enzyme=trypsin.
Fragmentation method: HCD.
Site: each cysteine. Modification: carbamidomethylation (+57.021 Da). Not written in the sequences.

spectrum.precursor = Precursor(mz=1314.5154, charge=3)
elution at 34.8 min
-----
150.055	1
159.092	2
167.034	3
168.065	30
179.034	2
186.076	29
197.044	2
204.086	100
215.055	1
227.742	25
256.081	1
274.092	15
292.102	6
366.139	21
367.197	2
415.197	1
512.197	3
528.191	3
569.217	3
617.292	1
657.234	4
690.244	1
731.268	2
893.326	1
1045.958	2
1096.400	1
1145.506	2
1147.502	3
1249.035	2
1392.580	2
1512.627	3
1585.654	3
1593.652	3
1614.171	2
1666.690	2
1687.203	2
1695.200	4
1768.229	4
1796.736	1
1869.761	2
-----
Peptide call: LDWLGNCSGLNDESYGYK carrying about 1849 Da of N-glycan of unsettled composition, taking the precursor as the M+2 isotope peak
Est. probability: 90%
Precursor neutral mass: 3940.524 Da
Identified fragments:
159.09 W immonium
168.07 HexNAc-2H2O oxonium
186.08 HexNAc-H2O oxonium
204.09 HexNAc oxonium
366.14 HexHexNAc oxonium
367.20 y3
415.20 b3
512.20 HexHexNAcFuc oxonium
528.19 Hex2HexNAc oxonium
617.29 y5
1045.96 Y0^2+
1145.51 y10
1147.50 Y1^2+
1249.04 Y2^2+
1392.58 y12